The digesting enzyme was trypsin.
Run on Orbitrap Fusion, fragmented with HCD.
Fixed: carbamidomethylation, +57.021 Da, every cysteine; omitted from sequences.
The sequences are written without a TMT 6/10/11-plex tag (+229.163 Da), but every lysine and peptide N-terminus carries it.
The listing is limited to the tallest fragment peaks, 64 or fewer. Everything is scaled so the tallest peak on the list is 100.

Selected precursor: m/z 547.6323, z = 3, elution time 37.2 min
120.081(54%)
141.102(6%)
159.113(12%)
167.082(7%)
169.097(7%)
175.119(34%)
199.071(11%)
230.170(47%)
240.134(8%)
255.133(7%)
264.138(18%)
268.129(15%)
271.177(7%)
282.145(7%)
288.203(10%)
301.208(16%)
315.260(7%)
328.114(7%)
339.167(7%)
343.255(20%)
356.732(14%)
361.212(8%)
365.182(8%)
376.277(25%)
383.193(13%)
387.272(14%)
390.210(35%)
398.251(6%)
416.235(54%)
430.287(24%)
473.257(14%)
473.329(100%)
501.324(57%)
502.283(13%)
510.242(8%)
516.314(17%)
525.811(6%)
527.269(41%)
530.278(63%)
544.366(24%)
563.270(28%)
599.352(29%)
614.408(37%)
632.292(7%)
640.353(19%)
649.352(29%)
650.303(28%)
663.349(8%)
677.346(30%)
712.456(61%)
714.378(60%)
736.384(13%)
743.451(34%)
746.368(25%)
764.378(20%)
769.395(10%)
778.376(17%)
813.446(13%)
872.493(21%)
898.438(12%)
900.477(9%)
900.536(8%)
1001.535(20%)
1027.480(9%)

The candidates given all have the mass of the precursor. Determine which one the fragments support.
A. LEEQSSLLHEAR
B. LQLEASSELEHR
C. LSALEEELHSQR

C, sequence LSALEEELHSQR. Series b and y, matched ions: 2 for A, 2 for B and 15 for C.

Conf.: 99%
Peak annotations:
175.119,y1 +R
390.210,y3 +SQ
527.269,y4 +H
264.138,y4(2+)
640.353,y5 +L
769.395,y6 +E
898.438,y7 +E
1027.480,y8 +E
343.255,b1 +L
430.287,b2 +S
501.324,b3 +A
614.408,b4 +L
743.451,b5 +E
872.493,b6 +E
1001.535,b7 +E
510.242,y4-NH3
255.133,y4-H2O(2+)
315.260,a1
473.329,a3
230.170,tag ion